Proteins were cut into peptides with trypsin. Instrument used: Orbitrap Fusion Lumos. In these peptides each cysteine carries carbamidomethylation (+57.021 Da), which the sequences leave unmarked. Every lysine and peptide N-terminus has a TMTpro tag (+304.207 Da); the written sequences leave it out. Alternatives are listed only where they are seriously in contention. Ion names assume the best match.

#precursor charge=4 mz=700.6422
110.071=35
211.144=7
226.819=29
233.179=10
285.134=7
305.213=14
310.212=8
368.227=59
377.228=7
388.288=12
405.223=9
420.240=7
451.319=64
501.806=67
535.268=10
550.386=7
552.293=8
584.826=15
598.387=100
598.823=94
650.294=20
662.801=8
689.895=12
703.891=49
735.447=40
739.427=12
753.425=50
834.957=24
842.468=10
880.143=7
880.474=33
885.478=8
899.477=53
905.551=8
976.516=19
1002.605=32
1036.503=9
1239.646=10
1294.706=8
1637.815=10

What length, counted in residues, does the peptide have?
The peptide has 16 residues.

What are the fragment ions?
{"451.32": "y1", "598.39": "y2", "735.45": "y3", "368.23": "y3(2+)", "905.55": "y5", "1002.61": "y6", "501.81": "y6(2+)", "1294.71": "y8", "420.24": "b1", "535.27": "b2", "650.29": "b3", "598.82": "b5(2+)", "703.89": "b7(2+)", "753.43": "b8(2+)", "834.96": "b9(2+)", "899.48": "b10(2+)", "976.52": "b12(2+)", "211.14": "PL internal", "285.13": "HF internal", "310.21": "PLV internal", "405.22": "PGLH internal", "552.29": "PGLHF internal", "110.07": "immonium H", "305.21": "whole tag"}

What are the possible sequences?
DDDNKPLVYEPGLHFK, 0.99